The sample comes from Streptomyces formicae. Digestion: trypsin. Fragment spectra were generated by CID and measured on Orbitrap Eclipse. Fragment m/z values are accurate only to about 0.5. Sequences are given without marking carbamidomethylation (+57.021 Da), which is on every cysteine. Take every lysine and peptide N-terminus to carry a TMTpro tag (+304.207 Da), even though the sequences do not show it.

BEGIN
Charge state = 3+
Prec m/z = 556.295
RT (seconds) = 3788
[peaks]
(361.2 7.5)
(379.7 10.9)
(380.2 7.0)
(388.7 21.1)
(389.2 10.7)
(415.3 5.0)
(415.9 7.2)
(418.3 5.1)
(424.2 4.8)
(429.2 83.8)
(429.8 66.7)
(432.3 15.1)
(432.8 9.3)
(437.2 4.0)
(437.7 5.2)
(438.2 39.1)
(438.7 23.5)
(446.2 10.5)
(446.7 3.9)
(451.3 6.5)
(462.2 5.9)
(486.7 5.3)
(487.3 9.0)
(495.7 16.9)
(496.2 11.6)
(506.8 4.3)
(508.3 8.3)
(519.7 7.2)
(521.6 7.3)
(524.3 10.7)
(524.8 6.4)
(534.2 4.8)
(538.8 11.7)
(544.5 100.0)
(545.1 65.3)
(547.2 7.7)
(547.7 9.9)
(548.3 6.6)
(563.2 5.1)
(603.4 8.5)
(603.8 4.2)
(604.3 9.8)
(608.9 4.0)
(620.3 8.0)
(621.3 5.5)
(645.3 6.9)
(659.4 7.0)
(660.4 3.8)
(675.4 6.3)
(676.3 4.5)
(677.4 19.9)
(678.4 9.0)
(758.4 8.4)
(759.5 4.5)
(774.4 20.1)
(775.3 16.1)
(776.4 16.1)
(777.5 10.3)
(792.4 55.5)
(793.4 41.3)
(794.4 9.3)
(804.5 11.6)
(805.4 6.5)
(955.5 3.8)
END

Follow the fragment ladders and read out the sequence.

For the precursor at m/z 556.295 in charge state 3+, the neutral mass is 1665.863 Da.

For the y series, read from the C-terminus and start from water plus a proton (19.018):
y2 361.2: +342.2 = a mass that would fit R + W
y3 462.2: +101.0 = T
y4 563.2: +101.0 = T
y5 620.3: +57.1 = G
y6 677.4: +57.1 = G
y7 792.4: +115.0 = D
What remains between the final y ion and the whole peptide (MH+)? 874.5 = residues left unassigned

b series, N-terminal end first, starting from the mass of a proton (1.007):
b1 418.3: +417.3 = L/I with the terminal +304.21
b2 547.2: +128.9 = E
b3 675.4: +128.2 = Q

Across the two ladders, b 675.4 to the complement of y 792.4: 200.1 = a mass that would fit A + E, or L/I + S, or T + V

These steps get as far as LEQ<200.1>DGGTT<342.2>, leaving the gaps open. L stands for leucine or isoleucine, which have the same mass.

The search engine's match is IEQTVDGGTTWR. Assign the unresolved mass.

Gap 200.1 -> TV (200.116)
Gap 342.2 -> WR (342.180)
Its calculated mass is 1665.865 Da, and the precursor gives 1665.863.

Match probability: 99%
Assignments: y2 = 361.2, b1 = 418.3, y8^2+ = 446.2, y3 = 462.2, b6^2+ = 495.7, b7^2+ = 524.3, b2 = 547.2, y4 = 563.2, b9^2+ or y5-NH3 = 603.4, y5 = 620.3, b3 = 675.4, y6 = 677.4, y6 13C = 678.4, b4-H2O = 758.4, y7 = 792.4